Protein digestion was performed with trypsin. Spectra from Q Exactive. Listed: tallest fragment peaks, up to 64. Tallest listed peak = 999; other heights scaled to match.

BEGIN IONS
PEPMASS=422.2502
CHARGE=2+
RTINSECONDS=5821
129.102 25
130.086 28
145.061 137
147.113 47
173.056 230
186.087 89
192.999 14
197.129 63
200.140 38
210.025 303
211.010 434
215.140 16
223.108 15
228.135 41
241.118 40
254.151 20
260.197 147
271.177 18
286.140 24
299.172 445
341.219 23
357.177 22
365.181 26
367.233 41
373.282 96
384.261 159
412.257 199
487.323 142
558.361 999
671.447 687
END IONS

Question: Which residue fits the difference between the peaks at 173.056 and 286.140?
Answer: Measured gap 113.084 versus residue mass 113.084: a match to leucine or isoleucine (L/I).

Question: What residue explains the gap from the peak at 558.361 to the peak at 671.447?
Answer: Here the gap is 113.086, a match for leucine or isoleucine (L/I) with its residue mass of 113.084.

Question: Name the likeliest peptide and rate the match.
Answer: (+43.01)-ELANILK (good, 90%)

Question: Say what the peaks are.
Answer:
* 129.10 = y1-H2O
* 130.09 = y1-NH3
* 145.06 = a1
* 147.11 = y1
* 173.06 = b1
* 186.09 = int AN
* 200.14 = int NI-CO
* 228.14 = int NI
* 260.20 = y2
* 286.14 = b2
* 299.17 = int LAN
* 341.22 = int NIL
* 357.18 = b3
* 373.28 = y3
* 412.26 = int LANI
* 487.32 = y4
* 558.36 = y5
* 671.45 = y6